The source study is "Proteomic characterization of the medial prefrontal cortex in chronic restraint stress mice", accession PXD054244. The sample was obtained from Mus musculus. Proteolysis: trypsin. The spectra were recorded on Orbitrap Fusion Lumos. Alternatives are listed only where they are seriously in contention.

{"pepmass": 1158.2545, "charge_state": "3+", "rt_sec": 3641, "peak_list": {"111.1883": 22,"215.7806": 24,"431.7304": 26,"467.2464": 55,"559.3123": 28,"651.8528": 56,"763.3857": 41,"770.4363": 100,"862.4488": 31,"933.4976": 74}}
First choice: (+304.21)-EEEAVAIANAAEVGLAGYFYSQDPAQIWR
Est. probability: 60%
Other candidates: anything else 40%
Peak identities: 763.3857 b4, 770.4363 y6, 862.4488 b5, 933.4976 b6